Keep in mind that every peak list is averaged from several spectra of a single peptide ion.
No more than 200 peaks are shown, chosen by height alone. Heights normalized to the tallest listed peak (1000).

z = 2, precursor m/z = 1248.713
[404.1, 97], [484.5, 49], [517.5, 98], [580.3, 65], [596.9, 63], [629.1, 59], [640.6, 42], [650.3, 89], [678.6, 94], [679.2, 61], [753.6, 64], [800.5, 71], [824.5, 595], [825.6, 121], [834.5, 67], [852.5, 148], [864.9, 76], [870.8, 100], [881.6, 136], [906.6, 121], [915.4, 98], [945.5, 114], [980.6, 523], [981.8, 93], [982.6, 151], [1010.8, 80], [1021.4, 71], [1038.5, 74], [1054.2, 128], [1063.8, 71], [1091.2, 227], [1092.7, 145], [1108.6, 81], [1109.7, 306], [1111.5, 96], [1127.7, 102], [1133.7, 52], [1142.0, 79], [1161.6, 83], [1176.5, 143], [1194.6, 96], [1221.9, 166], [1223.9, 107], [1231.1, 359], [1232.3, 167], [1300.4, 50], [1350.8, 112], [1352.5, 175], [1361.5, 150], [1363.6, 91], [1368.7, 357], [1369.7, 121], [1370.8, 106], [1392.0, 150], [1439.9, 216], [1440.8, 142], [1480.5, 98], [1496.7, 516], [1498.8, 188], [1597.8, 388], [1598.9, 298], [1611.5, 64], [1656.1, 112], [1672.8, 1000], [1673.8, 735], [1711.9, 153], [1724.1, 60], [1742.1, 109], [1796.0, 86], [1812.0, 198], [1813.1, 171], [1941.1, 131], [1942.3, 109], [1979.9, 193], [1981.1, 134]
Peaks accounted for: 404.1 (y4), 824.5 (y8), 980.6 (y9), 1108.6 (y10), 1368.7 (y12), 1439.9 (y13), 1496.7 (y14), 1597.8 (y15), 1812.0 (y17), 906.6 (y17^2), 1941.1 (y18), 1142.0 (y22^2), 1672.8 (b16), 1979.9 (b19), 1350.8 (y12-H2O), 1054.2 (y20-H2O^2), 982.6 (b10-H2O), 1111.5 (b12-NH3), 1498.8 (b15-H2O), 825.6 (y8 M+1), 1369.7 (y12 M+1), 1440.8 (y13 M+1), 1598.9 (y15 M+1), 1673.8 (b16 M+1), 1813.1 (y17 M+1), 1981.1 (b19 M+1)
ID: NVASAIETLTGALFQRPPLISAVK (0.98)
Mods: none
Elemental formula: C113H190N30O33
Monoisotopic mass: 2495.4112 Da
Matched intensity: 56%
Bond coverage: 12 of 23
From protein: H/ACA ribonucleoprotein complex subunit cbf5 (cbf5, O14007)
Residues: 143-166
Protein's organism: Schizosaccharomyces pombe
Residues the ladder does not order: N1-V2, A3-I6, T8-L9, L13-F14, P17-L19, S21-K24

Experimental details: The sample comes from Schizosaccharomyces pombe. The data were collected using CID fragmentation. Low-resolution MS/MS; allow 0.5 m/z on fragment masses.